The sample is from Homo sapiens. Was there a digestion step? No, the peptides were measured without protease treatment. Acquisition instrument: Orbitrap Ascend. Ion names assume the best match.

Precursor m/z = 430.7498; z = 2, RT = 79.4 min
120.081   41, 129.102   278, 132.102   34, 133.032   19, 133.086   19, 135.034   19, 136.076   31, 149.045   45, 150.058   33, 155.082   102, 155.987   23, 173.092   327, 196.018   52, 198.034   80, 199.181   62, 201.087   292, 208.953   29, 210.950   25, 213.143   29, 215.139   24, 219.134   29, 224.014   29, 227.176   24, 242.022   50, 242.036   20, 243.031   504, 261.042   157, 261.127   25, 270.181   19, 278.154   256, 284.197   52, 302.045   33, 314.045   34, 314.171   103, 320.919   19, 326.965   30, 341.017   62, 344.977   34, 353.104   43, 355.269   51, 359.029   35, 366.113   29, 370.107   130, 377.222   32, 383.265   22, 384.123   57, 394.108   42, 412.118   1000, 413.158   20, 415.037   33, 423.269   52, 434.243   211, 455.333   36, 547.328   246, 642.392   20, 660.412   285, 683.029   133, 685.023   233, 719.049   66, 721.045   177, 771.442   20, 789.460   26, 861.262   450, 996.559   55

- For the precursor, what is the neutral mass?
  It comes to 859.485 Da, via (m/z − 1.00728) × 2.

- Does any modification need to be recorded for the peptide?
  The answer is no.

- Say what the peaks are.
  y1 +M (150.058); y2 +K (278.154); y3 +V (377.222); y4 +G (434.243); y5 +L (547.328); y6 +L (660.412); y7 +E (789.460); b2 +AE (201.087); b3 +L (314.171); y2-NH3 (261.127); y7-H2O (771.442); a2 (173.092); int. LGV (270.181); int. LLG (284.197); int. LLGV (383.265)

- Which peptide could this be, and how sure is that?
  AELLGVKM
Confidence: 99%

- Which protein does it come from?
  EEF1A lysine methyltransferase 1 (EEF1AKMT1, Q8WVE0), residues 178 to 185.

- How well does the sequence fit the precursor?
  Error +1.5 ppm vs. calculated m/z 430.7491.

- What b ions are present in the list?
  b2 and b3.